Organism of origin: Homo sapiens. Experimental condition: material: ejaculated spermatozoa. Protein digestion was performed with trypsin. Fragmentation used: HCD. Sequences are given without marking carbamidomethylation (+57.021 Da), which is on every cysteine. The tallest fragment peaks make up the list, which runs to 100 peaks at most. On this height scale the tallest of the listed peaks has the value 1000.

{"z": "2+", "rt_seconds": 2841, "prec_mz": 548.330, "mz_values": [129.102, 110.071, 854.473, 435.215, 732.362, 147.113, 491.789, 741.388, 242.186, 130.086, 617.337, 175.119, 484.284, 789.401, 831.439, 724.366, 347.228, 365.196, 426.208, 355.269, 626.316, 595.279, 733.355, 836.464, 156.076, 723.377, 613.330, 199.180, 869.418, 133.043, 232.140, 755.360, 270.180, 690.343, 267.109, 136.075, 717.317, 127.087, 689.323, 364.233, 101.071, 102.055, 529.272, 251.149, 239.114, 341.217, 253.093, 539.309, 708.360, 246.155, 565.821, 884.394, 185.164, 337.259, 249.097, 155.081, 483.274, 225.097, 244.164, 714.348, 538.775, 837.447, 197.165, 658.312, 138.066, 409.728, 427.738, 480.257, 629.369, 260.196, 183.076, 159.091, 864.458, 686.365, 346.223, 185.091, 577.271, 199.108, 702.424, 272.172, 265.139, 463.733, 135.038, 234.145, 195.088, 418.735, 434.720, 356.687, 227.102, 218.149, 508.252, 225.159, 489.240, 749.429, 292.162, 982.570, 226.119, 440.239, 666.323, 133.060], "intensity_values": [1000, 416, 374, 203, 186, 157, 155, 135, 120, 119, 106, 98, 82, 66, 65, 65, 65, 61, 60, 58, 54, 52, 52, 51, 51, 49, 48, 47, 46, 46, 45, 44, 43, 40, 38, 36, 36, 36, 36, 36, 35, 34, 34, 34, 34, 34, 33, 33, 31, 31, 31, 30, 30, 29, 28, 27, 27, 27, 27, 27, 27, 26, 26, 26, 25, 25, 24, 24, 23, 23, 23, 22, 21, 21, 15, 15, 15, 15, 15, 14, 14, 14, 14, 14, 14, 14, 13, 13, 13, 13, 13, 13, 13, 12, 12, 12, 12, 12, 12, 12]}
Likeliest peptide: LKIQEHSIK [almost certain]
PTMs: none
Molecular formula: C49H86N14O14
Theoretical neutral mass: 1094.6448 Da
Explained intensity: 55%
Source protein: Armadillo repeat-containing protein 12 (ARMC12, Q5T9G4)
Precursor neutral mass: 1094.645 Da
Residues whose order the peaks leave open: none
Explained peaks:
- 101.071: Imm-Q
- 102.055: Imm-E
- 110.071: Imm-H
- 129.102: y1-H2O
- 130.086: y1-NH3
- 147.113: y1
- 225.159: b2-NH3
- 242.186: b2
- 260.196: y2
- 337.259: b3-H2O
- 347.228: y3
- 355.269: b3
- 409.728: b7-H2O^2
- 418.735: b7^2
- 427.738: y7^2
- 483.274: y8-NH3^2
- 484.284: y4
- 491.789: y8^2
- 508.252: int(IQEH)
- 613.330: y5
- 723.377: y6-H2O
- 724.366: y6-NH3
- 741.388: y6
- 749.429: b6
- 836.464: b7
- 837.447: y7-NH3
- 854.473: y7
- 982.570: y8